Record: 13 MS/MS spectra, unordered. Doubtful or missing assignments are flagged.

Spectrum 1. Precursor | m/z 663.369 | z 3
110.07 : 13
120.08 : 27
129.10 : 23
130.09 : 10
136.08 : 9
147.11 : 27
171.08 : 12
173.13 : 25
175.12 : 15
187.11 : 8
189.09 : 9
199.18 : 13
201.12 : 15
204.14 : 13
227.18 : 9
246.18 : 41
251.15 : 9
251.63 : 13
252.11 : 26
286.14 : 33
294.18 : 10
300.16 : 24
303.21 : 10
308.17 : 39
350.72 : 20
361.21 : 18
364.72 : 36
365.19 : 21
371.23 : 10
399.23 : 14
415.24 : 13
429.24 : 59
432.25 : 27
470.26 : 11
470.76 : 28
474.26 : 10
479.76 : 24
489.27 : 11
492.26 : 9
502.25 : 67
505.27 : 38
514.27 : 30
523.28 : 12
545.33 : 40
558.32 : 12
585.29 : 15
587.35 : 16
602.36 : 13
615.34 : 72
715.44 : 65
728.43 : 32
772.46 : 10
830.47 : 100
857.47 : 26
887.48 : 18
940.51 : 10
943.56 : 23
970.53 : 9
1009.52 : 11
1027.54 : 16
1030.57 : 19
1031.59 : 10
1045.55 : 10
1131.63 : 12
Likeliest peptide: GH(cam)LHLLETSIDGILADVK (low, 40%); (cam)-GHLHLLETSIDGILADVK (very low, 35%)
Annotation for the leading candidate:
y(8): 830.47
b(5): 615.34
b(4): 502.25
y(7): 715.44
b(7)^2: 429.24
y(2): 246.18
y(5): 545.33
b(5)^2: 308.17
b(6)^2: 364.72
internal IDG: 286.14
b(6): 728.43
b(9)-18^2: 514.27
b(8)-18^2: 470.76
y(4): 432.25
y(1): 147.11
b(7): 857.47
b(2): 252.11
internal SI-28: 173.13
internal LAD: 300.16
b(8)^2: 479.76
y(9): 943.56
y(1)-18: 129.10
b(3): 365.19
y(3): 361.21
b(9)-18: 1027.54
a(5): 587.35
internal SI: 201.12
internal IDGI: 399.23
imm H: 110.07
b(4)^2: 251.63
internal LL-28: 199.18
internal H(cam)LHL: 558.32
b(9)^2: 523.28
y(11): 1131.63
internal TS-18: 171.08
b(9): 1045.55
b(8)-18: 940.51
y(1)-17: 130.09
a(4): 474.26
internal LH: 251.15
internal LL: 227.18
internal TS: 189.09

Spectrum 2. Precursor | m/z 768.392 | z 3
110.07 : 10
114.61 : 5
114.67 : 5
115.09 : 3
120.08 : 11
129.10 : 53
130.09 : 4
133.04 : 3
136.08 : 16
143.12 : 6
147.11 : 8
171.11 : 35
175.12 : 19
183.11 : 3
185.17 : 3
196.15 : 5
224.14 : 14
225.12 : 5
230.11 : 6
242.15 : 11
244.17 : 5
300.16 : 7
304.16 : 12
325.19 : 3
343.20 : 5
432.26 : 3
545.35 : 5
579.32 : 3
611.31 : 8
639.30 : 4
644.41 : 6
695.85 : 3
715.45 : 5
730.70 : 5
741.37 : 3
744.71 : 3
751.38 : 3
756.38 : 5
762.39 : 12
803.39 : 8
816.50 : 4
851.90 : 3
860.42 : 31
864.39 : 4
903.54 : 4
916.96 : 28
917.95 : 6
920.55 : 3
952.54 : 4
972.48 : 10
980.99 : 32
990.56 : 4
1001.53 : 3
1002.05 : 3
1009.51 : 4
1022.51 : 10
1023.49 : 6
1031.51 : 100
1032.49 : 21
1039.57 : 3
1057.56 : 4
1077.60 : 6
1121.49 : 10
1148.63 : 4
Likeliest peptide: (ac)-AKTQINSQLRPMMSELEER (moderate, 80%)
Annotation:
y(17)^2: 1031.51
y(16)^2: 980.99
y(14)^2: 860.42
y(15)^2: 916.96
y(1): 175.12
b(2)-18: 224.14
y(2): 304.16
prec-18^3: 762.39
b(2): 242.15
y(17)-18^2: 1022.51
y(9): 1121.49
y(16)-17^2: 972.48
y(13)^2: 803.39
internal TQ: 230.11
y(18)^3: 730.70
b(3): 343.20
b(2)-17: 225.12
y(10)^2: 639.30
b(3)-18: 325.19
y(14)-17^2: 851.90
y(11)^2: 695.85

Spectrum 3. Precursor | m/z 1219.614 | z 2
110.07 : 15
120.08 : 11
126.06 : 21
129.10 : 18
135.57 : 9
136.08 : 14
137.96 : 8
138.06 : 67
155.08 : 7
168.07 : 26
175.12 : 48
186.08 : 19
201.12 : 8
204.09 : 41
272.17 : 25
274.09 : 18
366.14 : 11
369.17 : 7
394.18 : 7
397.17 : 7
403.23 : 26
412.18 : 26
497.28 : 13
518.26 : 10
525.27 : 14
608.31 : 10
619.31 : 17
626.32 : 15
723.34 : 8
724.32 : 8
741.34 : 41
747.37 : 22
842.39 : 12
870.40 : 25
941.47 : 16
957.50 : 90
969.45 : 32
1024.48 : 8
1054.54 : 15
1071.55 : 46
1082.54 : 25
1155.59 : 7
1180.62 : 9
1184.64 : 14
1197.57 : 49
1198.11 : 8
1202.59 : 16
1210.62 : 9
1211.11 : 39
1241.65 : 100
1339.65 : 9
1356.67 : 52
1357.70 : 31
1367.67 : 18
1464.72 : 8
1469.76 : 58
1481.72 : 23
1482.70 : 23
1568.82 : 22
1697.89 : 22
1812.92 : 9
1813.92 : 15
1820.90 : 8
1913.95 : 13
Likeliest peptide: KAN(-nh3)DITDEVLDGLNPIQTDVER (moderate, 70%)
Annotation:
y(11): 1241.65
y(8): 957.50
y(13): 1469.76
y(12): 1356.67
b(11): 1197.57
y(1): 175.12
y(9): 1071.55
b(7): 741.34
prec-17^2: 1211.11
b(9): 969.45
b(4): 412.18
y(3): 403.23
b(8): 870.40
b(10): 1082.54
b(14): 1481.72
y(14): 1568.82
y(6): 747.37
y(15): 1697.89
b(13): 1367.67
y(5): 619.31
a(9): 941.47
b(6): 626.32
y(16) isotope: 1813.92
y(9)-17: 1054.54
y(10): 1184.64
b(5): 525.27
y(17): 1913.95
a(8): 842.39
b(6)-18: 608.31
y(4): 518.26
prec-18^2: 1210.62
y(16): 1812.92
y(12)-17: 1339.65
b(7)-17: 724.32
b(7)-18: 723.34
internal AN(-nh3)DI: 397.17
b(4)-18: 394.18

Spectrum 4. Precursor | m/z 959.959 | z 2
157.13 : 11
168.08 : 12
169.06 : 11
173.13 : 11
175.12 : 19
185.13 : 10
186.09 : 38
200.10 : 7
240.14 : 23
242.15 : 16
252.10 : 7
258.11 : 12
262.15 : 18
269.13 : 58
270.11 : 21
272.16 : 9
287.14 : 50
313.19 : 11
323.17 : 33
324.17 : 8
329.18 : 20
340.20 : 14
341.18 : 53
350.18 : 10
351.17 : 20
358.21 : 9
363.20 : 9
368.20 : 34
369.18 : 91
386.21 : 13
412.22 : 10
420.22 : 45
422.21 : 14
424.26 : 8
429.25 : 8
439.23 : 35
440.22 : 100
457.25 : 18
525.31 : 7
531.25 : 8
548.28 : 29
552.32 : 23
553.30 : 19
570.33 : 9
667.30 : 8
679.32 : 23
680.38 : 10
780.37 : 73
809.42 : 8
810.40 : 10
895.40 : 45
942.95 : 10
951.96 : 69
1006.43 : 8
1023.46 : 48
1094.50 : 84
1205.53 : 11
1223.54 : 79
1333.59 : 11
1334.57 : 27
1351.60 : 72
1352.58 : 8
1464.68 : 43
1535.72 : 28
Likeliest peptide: not identified

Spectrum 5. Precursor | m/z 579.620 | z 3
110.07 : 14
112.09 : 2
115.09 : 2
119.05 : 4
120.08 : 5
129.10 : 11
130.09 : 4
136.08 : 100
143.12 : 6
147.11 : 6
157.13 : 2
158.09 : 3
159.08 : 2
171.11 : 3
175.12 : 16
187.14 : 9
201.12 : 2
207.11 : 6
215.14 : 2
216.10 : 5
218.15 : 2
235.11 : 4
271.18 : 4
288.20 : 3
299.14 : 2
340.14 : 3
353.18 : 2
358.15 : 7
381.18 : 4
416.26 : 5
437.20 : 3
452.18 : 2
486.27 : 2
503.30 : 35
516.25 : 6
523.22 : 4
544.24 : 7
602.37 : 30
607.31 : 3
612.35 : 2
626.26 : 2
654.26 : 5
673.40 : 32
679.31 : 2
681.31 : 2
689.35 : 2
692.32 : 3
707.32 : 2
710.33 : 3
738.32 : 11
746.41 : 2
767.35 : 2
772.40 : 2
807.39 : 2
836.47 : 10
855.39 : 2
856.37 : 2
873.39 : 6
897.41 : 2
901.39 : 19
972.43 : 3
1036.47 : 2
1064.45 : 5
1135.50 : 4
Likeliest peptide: GYHPPS(fo)AYYAVSQLR (moderate, 65%)
Annotation:
imm Y: 136.08
y(4): 503.30
y(6): 673.40
y(5): 602.37
b(8): 901.39
y(1): 175.12
imm H: 110.07
b(7): 738.32
y(7): 836.47
internal PPS(fo)AY: 544.24
b(3): 358.15
internal AV-28: 143.12
a(8): 873.39
y(3): 416.26
internal SQ: 216.10
b(9): 1064.45
internal PPS(fo)A: 381.18
b(10): 1135.50
y(2)-17: 271.18
b(3)-18: 340.14
internal AV: 171.11
y(1)-17: 158.09
y(2): 288.20
a(7): 710.33
y(4)-17: 486.27
imm R-17: 112.09

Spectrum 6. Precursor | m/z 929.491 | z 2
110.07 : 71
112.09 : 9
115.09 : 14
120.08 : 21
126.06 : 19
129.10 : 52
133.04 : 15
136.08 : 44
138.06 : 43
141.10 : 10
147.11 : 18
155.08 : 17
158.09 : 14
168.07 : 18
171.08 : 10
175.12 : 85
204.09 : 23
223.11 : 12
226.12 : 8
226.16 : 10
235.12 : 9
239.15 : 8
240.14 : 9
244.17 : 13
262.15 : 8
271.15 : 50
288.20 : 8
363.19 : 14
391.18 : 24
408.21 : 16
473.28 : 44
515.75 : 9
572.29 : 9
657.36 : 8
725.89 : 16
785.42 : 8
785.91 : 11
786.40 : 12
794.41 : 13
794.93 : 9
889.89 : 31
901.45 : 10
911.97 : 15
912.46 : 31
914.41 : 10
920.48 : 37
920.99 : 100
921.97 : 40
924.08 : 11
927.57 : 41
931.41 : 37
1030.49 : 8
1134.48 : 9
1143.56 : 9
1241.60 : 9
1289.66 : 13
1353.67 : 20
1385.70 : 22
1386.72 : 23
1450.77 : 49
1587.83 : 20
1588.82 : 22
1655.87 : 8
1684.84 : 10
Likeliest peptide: GGRHP(ox)SAHDVILEGAGLR (very low, 20%); GGRHPSAH(ox)DVILEGAGLR (very low, 20%)
Annotation for the leading candidate:
prec-17^2: 920.99
y(1): 175.12
imm H: 110.07
b(3): 271.15
y(14): 1450.77
y(5): 473.28
y(9): 927.57
b(9): 931.41
prec-18^2: 920.48
b(4)-17: 391.18
b(13) isotope: 1386.72
y(15) isotope: 1588.82
b(13): 1385.70
y(15): 1587.83
b(4): 408.21
y(14)^2: 725.89
y(1)-17: 158.09
y(15)^2: 794.41
y(15)-17^2 isotope: 786.40
y(15)-17^2: 785.91
b(11): 1143.56
imm R-17: 112.09
b(11)^2: 572.29
b(10)^2: 515.75
y(15)-18^2: 785.42
b(10): 1030.49
y(2): 288.20

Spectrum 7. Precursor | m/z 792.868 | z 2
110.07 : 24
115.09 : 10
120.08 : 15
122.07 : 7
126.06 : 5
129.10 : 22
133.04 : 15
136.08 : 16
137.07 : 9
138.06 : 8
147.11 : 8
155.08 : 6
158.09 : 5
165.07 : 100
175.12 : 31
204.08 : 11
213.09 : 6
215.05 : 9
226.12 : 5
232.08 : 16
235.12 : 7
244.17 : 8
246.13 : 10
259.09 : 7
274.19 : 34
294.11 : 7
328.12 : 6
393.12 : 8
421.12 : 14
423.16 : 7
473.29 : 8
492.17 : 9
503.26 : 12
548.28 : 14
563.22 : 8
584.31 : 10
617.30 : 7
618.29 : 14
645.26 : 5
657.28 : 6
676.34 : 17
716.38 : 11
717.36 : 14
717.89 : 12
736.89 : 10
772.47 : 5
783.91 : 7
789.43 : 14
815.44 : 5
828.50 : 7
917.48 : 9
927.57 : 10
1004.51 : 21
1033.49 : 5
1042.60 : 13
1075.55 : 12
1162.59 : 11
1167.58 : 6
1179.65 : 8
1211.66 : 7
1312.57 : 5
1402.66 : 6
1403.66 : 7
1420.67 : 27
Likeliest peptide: unidentified

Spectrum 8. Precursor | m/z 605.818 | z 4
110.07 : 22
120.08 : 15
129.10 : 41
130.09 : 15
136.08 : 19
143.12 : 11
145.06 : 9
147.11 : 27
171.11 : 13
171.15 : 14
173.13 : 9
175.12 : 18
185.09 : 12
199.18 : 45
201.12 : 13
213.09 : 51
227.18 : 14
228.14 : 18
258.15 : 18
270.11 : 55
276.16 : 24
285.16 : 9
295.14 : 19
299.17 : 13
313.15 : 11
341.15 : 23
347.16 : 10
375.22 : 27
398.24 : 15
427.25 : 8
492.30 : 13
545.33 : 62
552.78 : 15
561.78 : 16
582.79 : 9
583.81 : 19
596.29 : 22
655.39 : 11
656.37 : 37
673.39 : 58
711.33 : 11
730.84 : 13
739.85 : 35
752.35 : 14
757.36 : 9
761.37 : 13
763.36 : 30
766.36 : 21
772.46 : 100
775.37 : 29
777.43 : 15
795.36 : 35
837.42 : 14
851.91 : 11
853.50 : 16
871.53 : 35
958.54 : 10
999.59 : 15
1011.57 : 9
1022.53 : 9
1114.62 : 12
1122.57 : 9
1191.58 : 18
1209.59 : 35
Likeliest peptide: (ac)-KALHEGVGSGSGSPDGAVVQGLVEK (high, 85%)
Theoretical neutral mass: 2419.2343 Da; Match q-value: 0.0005; Taxon: Homo sapiens
Annotation:
y(7): 772.46
y(5): 545.33
y(6): 673.39
internal PDG: 270.11
internal PD: 213.09
y(1)-18: 129.10
y(6)-17: 656.37
b(16)^2: 739.85
b(13): 1209.59
y(8): 871.53
b(17)^2: 775.37
y(3): 375.22
y(1): 147.11
y(2): 276.16
internal PDGA: 341.15
b(13)-18^2: 596.29
imm H: 110.07
b(17)-18^2: 766.36
internal VQ: 228.14
y(2)-18: 258.15
b(13)-18: 1191.58
b(12)^2: 561.78
y(10): 999.59
b(12)-18^2: 552.78
y(1)-17: 130.09
b(7): 777.43
internal AVVQ: 398.24
b(4): 492.30
b(16)-18^2: 730.84
b(1): 171.11
internal QGL: 299.17
y(11): 1114.62
internal SP: 185.09
y(6)-18: 655.39
a(1): 143.12
internal GS: 145.06
internal VQG: 285.16

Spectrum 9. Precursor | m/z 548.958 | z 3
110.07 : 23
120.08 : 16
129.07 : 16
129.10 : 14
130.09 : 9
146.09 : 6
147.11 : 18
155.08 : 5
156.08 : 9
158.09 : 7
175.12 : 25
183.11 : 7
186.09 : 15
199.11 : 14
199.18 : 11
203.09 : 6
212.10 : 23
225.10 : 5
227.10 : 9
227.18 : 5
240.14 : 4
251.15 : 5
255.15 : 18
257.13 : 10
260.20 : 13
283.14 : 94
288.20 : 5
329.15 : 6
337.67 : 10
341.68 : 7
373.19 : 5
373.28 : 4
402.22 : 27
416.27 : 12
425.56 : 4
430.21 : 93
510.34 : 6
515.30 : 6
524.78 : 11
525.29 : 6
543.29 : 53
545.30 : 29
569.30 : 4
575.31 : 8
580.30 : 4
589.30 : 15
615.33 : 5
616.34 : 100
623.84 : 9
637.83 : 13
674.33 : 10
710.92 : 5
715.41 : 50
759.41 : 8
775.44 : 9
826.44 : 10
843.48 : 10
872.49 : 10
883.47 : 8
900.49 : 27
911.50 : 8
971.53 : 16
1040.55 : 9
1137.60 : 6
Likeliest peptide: (+26)-AGGAFLMAGQVAEQLR (high, 90%)
Theoretical neutral mass: 1643.8454 Da; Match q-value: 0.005; Taxon: Homo sapiens
Annotation:
y(5): 616.34
b(4): 283.14
b(5): 430.21
b(6): 543.29
y(6): 715.41
y(4): 545.30
y(8): 900.49
a(5): 402.22
y(1): 175.12
b(3): 212.10
a(4): 255.15
y(9): 971.53
internal GA: 129.07
imm F: 120.08
internal GQ: 186.09
y(7)-17: 826.44
y(7): 843.48
b(7): 674.33
internal AGQ: 257.13
y(8)-17: 883.47
y(1)-17: 158.09
internal MA: 203.09
internal AEQ: 329.15
a(6): 515.30
b(6)-18: 525.29
b(2): 155.08
internal LMAG: 373.19
y(2): 288.20

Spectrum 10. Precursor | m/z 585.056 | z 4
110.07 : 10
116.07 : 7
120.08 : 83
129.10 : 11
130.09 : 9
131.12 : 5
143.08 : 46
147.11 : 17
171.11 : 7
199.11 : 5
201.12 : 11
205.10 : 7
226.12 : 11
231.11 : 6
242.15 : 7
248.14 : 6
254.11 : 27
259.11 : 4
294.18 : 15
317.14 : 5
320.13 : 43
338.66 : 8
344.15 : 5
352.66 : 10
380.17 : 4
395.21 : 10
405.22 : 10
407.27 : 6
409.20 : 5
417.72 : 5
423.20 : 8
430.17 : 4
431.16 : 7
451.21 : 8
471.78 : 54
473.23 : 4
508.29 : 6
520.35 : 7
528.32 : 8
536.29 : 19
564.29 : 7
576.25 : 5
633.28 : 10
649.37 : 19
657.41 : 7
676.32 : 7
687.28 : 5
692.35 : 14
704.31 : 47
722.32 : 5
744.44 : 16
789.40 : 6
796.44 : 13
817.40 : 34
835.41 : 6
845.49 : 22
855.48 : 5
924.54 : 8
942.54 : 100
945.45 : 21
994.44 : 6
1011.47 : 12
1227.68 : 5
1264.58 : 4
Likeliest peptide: (ac)-TQANHGALQFGDIPTSHLLFK (high, 90%)
Theoretical neutral mass: 2336.1913 Da; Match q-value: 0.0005; Taxon: Homo sapiens
Annotation:
y(8): 942.54
imm F: 120.08
y(8)^2: 471.78
b(7)-18: 704.31
internal FGD: 320.13
b(8)-18: 817.40
b(2)-18: 254.11
y(7): 845.49
b(9)-18: 945.45
internal PTSHLL: 649.37
internal PTSHL: 536.29
y(1): 147.11
y(6): 744.44
y(2): 294.18
y(1)-18: 129.10
b(7)-18^2: 352.66
imm H: 110.07
b(6)-18: 633.28
y(1)-17: 130.09
internal QANH: 451.21
y(8)-18: 924.54
internal PTSH: 423.20
y(9)^2: 528.32
a(1): 116.07
y(5): 657.41
y(4): 520.35
internal LQ: 242.15
internal PT-28: 171.11
internal FG: 205.10
b(8): 835.41
y(3): 407.27
b(5)-18: 576.25
b(8)-18^2: 409.20
b(6)-18^2: 317.14
internal PT: 199.11
y(11): 1227.68
b(7): 722.32
b(12)-18: 1264.58
internal ANHG: 380.17
b(9)-18^2: 473.23

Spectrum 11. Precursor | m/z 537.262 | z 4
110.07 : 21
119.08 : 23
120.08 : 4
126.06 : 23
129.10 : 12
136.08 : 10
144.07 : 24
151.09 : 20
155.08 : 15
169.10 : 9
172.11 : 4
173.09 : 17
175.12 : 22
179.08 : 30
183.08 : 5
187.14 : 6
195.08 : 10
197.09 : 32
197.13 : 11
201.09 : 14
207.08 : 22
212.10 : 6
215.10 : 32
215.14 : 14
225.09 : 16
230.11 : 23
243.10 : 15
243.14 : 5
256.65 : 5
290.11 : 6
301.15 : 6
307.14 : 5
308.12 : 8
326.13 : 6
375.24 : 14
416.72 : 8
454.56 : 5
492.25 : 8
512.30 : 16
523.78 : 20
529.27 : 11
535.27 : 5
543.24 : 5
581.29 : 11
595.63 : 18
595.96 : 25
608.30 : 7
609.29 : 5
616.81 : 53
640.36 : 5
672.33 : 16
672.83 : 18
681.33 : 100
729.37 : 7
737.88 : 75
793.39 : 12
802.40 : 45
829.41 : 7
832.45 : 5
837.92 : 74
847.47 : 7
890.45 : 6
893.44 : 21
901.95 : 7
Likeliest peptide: (ac)-EATQAEIEADRSYQHSLR (low, 55%)
Annotation:
y(11)^2: 681.33
y(12)^2: 737.88
y(14)^2: 837.92
y(10)^2: 616.81
y(13)^2: 802.40
a(2): 215.10
a(1): 144.07
internal TQ: 230.11
y(1): 175.12
imm H: 110.07
y(15)-17^2: 893.44
y(8)^2: 523.78
y(11)-17^2: 672.83
internal AT: 173.09
y(11)-18^2: 672.33
y(4): 512.30
b(2)-18: 225.09
b(2): 243.10
internal AT-18: 155.08
internal AE: 201.09
y(3): 375.24
internal EI-28: 215.14
y(13)-18^2: 793.39
y(9)^2: 581.29
imm Y: 136.08
y(12)^3: 492.25
y(12)-17^2: 729.37
y(15)^2: 901.95
y(10)-17^2: 608.30
y(14)-17^2: 829.41
internal TQ-18: 212.10
internal ATQ: 301.15
y(7): 890.45
b(3)-18: 326.13
y(4)^2: 256.65
internal AE-18: 183.08
y(5): 640.36
b(5): 543.24
internal EI: 243.14
y(11)^3: 454.56
y(13)^3: 535.27

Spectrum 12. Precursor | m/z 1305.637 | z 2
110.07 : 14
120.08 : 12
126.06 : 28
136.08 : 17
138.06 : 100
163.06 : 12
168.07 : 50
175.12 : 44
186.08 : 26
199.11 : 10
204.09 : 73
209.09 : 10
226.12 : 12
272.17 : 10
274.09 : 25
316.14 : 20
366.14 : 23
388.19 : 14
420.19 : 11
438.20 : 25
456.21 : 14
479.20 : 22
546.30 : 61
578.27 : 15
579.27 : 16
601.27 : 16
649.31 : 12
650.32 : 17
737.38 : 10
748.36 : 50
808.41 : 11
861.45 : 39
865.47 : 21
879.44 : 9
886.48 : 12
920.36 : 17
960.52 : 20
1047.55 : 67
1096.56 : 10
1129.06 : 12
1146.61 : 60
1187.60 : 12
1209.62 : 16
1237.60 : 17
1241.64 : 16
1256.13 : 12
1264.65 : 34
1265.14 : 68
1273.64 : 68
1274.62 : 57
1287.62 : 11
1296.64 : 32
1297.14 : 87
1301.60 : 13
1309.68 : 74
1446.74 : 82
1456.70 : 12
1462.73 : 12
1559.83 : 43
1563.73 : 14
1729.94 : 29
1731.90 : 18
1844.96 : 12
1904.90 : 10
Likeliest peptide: (ac)-SPQTYM(ox)DGLLHYVSVISDNSGLR (moderate, 75%)
Annotation:
prec-17^2: 1297.14
y(13): 1446.74
y(12): 1309.68
prec-64^2: 1273.64
y(10): 1047.55
y(5): 546.30
y(11): 1146.61
y(7): 748.36
y(1): 175.12
y(14): 1559.83
y(8): 861.45
prec-18^2: 1296.64
y(16): 1729.94
b(4)-18: 438.20
y(16)^2: 865.47
y(9): 960.52
b(11)-64: 1237.60
b(8)-18: 920.36
imm Y: 136.08
b(5)-18: 601.27
b(13): 1563.73
b(4): 456.21
imm H: 110.07
b(11): 1301.60
internal PQ: 226.12
y(17): 1844.96
a(2): 199.11
b(2)-18: 209.09

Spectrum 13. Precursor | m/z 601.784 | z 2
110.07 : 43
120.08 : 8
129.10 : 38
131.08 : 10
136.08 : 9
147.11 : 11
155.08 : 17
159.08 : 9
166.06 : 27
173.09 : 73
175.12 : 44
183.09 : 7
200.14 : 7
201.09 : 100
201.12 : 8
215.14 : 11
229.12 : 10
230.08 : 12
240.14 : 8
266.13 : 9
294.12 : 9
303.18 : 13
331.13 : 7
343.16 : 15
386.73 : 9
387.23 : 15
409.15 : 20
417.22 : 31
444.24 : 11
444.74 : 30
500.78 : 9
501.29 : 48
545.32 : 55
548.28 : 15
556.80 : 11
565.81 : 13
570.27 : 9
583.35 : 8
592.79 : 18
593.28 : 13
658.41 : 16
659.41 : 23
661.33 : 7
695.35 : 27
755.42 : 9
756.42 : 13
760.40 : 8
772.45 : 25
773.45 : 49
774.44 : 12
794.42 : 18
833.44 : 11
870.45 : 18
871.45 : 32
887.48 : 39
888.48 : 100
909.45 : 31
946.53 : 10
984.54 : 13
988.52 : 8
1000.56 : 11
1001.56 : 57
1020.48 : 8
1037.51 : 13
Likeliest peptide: (fo)-HQDVFSSAQR (high, 90%)
Theoretical neutral mass: 1201.5476 Da; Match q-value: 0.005; Taxon: Homo sapiens
Annotation:
y(1): 175.12
imm H: 110.07
y(8): 909.45
y(6): 695.35
b(1): 166.06
b(3): 409.15
y(7): 794.42
internal QDV: 343.16
y(5): 548.28
y(2): 303.18
y(9): 1037.51
a(2): 266.13
b(2): 294.12
imm F: 120.08
y(9)-17: 1020.48

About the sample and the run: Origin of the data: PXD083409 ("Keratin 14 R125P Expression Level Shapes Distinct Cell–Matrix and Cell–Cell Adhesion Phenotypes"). The material is from Homo sapiens. The proteins were cleaved with trypsin. Tandem mass spectra were obtained on Q Exactive HF.